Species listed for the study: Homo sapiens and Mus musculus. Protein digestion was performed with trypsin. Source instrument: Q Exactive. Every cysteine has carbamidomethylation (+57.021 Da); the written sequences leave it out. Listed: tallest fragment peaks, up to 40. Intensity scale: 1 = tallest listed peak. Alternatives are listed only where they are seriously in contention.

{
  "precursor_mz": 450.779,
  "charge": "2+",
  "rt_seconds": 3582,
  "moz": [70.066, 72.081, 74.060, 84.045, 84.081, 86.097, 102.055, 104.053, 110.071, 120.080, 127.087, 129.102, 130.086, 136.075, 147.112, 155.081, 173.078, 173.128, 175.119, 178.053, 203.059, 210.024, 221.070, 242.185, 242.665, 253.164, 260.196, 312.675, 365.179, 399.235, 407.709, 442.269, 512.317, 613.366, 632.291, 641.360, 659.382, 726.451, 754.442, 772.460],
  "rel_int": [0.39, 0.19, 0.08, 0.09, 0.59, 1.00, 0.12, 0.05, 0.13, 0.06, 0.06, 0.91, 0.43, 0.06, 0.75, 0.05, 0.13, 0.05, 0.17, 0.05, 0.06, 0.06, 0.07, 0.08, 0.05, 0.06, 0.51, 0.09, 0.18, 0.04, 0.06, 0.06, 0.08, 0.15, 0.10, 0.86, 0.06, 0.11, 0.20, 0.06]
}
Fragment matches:
y1 +K	147.112
y2 +I	260.196
y7	772.460
b2 +KL	242.185
b4 +EA	442.269
b6 +QA	641.360
b7 +I	754.442
y1-18	129.102
y1-17	130.086
b6-17^2	312.675
a6	613.366
a7	726.451
imm. E-18	84.045
imm. K-17	84.081
imm. L/I	86.097
imm. E	102.055
Candidates, best first: {"KLEAQAIK": "85%", "LREIELK": "5%"}
PTMs: none; Monoisotopic mass: 899.5440 Da; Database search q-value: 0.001; Precursor neutral mass: 899.543 Da; Order not shown by the fragments: E3-A4, Q5-A6